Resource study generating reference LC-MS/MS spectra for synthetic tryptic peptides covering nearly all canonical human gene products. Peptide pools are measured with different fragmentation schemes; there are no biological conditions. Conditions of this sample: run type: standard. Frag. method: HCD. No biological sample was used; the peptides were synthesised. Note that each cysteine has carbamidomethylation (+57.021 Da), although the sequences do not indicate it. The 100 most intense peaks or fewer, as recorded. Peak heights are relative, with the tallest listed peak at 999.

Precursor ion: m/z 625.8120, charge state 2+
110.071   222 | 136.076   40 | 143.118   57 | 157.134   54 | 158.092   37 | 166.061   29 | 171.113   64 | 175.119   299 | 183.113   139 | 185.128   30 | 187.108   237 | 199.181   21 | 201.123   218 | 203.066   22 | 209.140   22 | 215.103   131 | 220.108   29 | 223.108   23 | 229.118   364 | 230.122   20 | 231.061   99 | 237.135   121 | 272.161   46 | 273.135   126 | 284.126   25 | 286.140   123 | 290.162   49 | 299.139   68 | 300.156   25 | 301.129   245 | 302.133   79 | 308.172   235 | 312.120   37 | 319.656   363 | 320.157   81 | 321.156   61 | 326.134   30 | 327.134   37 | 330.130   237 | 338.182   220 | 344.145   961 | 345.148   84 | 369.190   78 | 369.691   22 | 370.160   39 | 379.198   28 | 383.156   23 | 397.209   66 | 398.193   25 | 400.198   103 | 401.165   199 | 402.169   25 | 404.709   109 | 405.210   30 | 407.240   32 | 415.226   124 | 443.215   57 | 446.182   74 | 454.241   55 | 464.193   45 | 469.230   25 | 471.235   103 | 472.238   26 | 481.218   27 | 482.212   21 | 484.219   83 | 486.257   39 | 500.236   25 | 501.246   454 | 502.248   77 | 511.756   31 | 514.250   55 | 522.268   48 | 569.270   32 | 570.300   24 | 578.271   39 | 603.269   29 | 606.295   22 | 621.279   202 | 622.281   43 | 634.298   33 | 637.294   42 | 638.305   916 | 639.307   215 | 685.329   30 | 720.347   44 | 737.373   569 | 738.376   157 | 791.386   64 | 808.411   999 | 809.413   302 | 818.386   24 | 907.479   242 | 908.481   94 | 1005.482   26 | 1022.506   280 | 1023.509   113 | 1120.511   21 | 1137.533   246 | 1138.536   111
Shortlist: {"LDDVAVHYYR": "confident"}
Mods: none
Formula: C57H83N15O17
Theoretical neutral mass: 1249.6091 Da
Mass error: +0.2 ppm
Precursor neutral mass: 1249.609 Da
Annotated peaks:
y1 +R: 175.119
y2 +Y: 338.182
y3 +Y: 501.246
y4 +H: 638.305
y5 +V: 737.373
y5(2+): 369.190
y6 +A: 808.411
y6(2+): 404.709
y7 +V: 907.479
y7(2+): 454.241
y8 +D: 1022.506
y8(2+): 511.756
y9 +D: 1137.533
y9(2+): 569.270
b2 +LD: 229.118
b3 +D: 344.145
b4 +V: 443.215
b5 +A: 514.250
y1-NH3: 158.092
y2-NH3: 321.156
y3-NH3: 484.219
y4-NH3: 621.279
y5-NH3: 720.347
y6-NH3: 791.386
y8-NH3: 1005.482
y9-NH3: 1120.511
b3-H2O: 326.134
a2: 201.123
a5: 486.257
internal VA-CO: 143.118
internal VA: 171.113
internal DV-CO: 187.108
internal DD-CO: 203.066
internal VH-CO: 209.140
internal DV: 215.103
internal DD: 231.061
internal VH: 237.135
internal HY-CO: 273.135
internal DVA: 286.140
internal YY-CO: 299.139
internal HY: 301.129
internal AVH: 308.172
internal YY: 327.134
internal DDV: 330.130
internal VHY: 400.198
internal DDVA: 401.165
internal VAVH: 407.240
internal HYY: 464.193
internal AVHY: 471.235
imm. H: 110.071
imm. Y: 136.076
b2+i: 230.122
internal HY+i: 302.133
b3+i: 345.148
y5(2+)+i: 369.691
internal DDVA+i: 402.169
y6(2+)+i: 405.210
internal AVHY+i: 472.238
y3+i: 502.248
y4-NH3+i: 622.281
y4+i: 639.307
y5+i: 738.376
y6+i: 809.413
y7+i: 908.481
y8+i: 1023.509
y9+i: 1138.536